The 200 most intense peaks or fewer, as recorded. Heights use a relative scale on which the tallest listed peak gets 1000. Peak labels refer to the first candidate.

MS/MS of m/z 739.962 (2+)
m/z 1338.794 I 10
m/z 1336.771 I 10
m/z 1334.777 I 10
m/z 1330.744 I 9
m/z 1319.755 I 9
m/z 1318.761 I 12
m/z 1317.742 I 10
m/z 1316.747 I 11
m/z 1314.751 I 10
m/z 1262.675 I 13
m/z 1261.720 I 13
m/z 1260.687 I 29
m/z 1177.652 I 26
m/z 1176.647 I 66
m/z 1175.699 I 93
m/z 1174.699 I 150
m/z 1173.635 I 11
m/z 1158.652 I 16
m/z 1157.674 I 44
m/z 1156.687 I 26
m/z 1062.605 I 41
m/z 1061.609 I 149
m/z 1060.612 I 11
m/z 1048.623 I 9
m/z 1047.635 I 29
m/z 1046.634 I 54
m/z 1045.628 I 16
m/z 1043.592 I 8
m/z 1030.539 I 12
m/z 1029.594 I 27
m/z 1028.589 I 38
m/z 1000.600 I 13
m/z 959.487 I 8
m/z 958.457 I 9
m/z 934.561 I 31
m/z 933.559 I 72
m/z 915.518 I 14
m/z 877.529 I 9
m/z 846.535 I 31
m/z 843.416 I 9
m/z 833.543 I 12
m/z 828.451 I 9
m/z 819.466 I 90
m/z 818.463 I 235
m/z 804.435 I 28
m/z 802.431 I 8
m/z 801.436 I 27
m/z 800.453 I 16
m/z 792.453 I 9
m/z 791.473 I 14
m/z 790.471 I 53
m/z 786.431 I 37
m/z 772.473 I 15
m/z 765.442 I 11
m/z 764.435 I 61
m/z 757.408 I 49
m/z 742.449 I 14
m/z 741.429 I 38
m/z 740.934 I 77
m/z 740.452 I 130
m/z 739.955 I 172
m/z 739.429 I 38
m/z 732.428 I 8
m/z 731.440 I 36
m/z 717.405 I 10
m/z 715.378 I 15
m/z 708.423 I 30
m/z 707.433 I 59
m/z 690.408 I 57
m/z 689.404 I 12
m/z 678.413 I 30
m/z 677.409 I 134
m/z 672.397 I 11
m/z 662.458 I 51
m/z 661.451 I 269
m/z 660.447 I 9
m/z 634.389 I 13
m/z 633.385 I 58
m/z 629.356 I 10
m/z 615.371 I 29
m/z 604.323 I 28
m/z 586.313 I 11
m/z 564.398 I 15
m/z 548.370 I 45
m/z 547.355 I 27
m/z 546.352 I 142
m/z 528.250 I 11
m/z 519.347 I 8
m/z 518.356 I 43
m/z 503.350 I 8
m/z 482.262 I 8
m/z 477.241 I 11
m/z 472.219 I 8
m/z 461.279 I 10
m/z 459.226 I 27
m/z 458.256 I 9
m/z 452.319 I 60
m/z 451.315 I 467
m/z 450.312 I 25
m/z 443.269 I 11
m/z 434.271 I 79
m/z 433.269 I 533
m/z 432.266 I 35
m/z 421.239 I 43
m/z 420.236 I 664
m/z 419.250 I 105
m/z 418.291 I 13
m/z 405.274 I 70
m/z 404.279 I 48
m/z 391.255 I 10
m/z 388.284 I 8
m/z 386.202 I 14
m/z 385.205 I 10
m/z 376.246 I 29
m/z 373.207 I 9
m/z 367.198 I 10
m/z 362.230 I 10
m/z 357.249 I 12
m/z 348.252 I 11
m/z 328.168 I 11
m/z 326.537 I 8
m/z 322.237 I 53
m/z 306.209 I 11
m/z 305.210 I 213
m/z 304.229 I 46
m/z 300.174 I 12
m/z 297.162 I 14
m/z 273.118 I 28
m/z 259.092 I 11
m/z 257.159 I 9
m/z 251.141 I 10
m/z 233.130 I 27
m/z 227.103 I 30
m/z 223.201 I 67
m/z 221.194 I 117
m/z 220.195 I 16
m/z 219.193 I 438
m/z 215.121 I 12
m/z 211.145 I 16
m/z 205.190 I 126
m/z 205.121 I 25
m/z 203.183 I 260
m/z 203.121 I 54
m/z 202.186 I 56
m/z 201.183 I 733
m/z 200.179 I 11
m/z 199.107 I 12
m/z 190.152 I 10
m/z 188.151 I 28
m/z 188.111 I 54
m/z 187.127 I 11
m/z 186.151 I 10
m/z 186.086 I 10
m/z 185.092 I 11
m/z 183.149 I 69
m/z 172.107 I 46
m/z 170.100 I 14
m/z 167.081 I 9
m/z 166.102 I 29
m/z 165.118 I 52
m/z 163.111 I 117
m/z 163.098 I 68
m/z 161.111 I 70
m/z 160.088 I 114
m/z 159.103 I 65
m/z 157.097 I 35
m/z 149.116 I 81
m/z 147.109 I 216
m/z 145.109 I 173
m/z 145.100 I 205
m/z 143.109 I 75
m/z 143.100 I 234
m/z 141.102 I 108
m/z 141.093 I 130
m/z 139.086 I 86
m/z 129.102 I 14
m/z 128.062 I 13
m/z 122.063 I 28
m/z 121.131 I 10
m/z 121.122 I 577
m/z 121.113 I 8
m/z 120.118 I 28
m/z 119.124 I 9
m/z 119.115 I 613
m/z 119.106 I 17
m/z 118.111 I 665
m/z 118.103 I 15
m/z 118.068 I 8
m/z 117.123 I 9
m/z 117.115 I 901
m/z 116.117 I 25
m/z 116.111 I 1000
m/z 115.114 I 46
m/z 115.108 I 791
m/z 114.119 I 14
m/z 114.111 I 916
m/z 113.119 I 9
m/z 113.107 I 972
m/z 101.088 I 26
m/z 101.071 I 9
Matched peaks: y1 (451.32), y2 (564.40), y3 (661.45), y5 (846.54), y6 (933.56), b1 (433.27), b2 (546.35), b3 (633.39), b4 (690.41), b5 (818.46), b6 (915.52), b3-H2O (615.37), b4-H2O (672.40), b5-H2O (800.45), b5-NH3 (801.44), a1 (405.27), a2 (518.36), a5 (790.47), prec-NH3++ (731.44), prec++ (739.96), internal SGQ (273.12), internal ISGQ (386.20), Imm-Q (101.07), tag ion (305.21), reporter (113.11), reporter (113.12), reporter (114.11), reporter (114.12), reporter (115.11), reporter (115.11), reporter (116.11), reporter (116.12), reporter (117.12), reporter (118.10), reporter (118.11), reporter (119.11), reporter (119.12), reporter (120.12), reporter (121.11), reporter (121.12), b1 M+1 (434.27), y1 M+1 (452.32), b2 M+1 (547.36), b3 M+1 (634.39), y3 M+1 (662.46), prec++ M+1 (740.45), a5 M+1 (791.47), b5 M+1 (819.47), y6 M+1 (934.56)
Sequence: (+304.21)-QISGQPIK(+304.21)
ID confidence: 99%
Close rivals: none found
Modifications: an iTRAQ 8-plex tag on the N-terminus and an iTRAQ 8-plex tag on K8
Molecular formula: C52[13C]14H115N17[15N]2O18
Monoisotopic mass: 1477.9078 Da
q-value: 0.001
Source protein: Signal recognition particle protein (ffh, B0JYF2)
Protein positions: 263-270
Taxon: Microcystis aeruginosa
Stretches of unproven order: none

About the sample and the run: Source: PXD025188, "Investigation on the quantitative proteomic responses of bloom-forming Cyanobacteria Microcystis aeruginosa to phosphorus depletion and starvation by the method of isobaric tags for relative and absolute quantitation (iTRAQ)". Sample from Microcystis aeruginosa. Conditions of this sample: strain: FACHB-905; material: cells; medium: BG-11 with varied phosphorus; time: 7 days; mixed conditions: phosphorus 5.4 mg/L (2 replicates), 0.054 mg/L (3 replicates), 0 mg/L (3 replicates); fraction: SCX fraction 7. Proteins were digested with trypsin. The spectra come from Q Exactive HF, and fragmentation was by HCD.